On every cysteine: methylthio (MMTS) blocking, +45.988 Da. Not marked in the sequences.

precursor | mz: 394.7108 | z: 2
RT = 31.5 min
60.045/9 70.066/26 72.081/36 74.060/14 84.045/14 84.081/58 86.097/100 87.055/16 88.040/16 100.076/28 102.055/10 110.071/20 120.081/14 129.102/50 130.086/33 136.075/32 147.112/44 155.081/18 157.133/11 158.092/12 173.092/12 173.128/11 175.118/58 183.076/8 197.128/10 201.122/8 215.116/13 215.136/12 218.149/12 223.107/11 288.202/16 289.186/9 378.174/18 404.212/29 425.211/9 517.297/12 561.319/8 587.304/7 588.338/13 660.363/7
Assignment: EAALDAAK
ID confidence: 0.99
Modifications: none
Theoretical neutral mass: 787.4076 Da
Precursor mass error: -0.7 ppm
Bond coverage: 6 of 7
Measured neutral mass: 787.407 Da
Residues whose order the peaks leave open: E1-A2
Fragment ions:
86.097  immonium L/I
84.081  immonium K-NH3
129.102  y1-H2O
147.112  y1
130.086  y1-NH3
404.212  y4
88.040  immonium D
84.045  immonium E-H2O
588.338  y6
517.297  y5
218.149  y2
173.092  a2
102.055  a1
289.186  y3
201.122  y2-NH3
183.076  b2-H2O

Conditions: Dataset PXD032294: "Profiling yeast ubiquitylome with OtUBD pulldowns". Organism(s): Saccharomyces cerevisiae. Conditions of this sample: material: whole cell lysate, affinity pulldown eluate; medium: YPD; time: mid-exponential phase. The proteins underwent trypsin digestion. MS instrument: Q Exactive.